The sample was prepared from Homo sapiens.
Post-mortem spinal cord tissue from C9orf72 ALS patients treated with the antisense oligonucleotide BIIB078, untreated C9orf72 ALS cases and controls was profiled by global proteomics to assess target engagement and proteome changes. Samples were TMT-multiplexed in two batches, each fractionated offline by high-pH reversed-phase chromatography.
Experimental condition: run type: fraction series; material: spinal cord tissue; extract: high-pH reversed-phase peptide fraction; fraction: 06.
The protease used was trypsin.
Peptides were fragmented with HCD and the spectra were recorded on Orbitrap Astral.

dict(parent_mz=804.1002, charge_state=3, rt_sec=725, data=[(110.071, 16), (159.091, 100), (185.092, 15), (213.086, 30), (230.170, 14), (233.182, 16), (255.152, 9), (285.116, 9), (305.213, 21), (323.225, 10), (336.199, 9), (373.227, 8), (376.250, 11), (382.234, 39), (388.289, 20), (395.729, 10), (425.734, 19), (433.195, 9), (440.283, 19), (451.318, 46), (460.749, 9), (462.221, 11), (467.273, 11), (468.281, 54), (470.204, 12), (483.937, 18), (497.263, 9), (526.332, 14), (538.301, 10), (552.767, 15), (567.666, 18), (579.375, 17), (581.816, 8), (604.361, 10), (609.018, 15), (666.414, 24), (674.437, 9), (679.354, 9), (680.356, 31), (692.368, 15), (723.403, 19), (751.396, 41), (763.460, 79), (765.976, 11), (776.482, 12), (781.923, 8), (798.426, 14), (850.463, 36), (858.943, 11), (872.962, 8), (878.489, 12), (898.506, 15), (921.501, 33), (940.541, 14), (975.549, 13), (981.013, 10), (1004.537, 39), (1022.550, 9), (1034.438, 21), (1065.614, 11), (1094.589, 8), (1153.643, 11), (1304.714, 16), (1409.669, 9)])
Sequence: [TMTpro]-YPDAVATWLNPDPSQK[TMTpro] (firm)
Modifications: a TMTpro tag on the N-terminus and a TMTpro tag on K16; Elemental formula: C98[13C]14H170N22[15N]4O32; Calculated mass: 2409.2826 Da; Precursor mass error: -1.6 ppm; Intensity explained: 58%; Backbone bonds with an ion: 12 of 15; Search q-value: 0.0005; Protein: Osteopontin (SPP1, P10451); Species: Homo sapiens; Precursor neutral mass: 2409.279 Da
Peak identities: 159.09: Imm-W, 185.09: int(PS), 213.09: int(PD), 305.21: whole tag, 373.23: y4-H2O++, 382.23: y4++, 440.28: a1, 451.32: y1, 468.28: b1, 579.38: y2, 666.41: y3, 680.36: b3, 723.40: a4, 751.40: b4, 763.46: y4, 798.43: precursor-NH3+++, 850.46: b5, 878.49: y5, 921.50: b6, 975.55: y6, 1004.54: b7-H2O, 1022.55: b7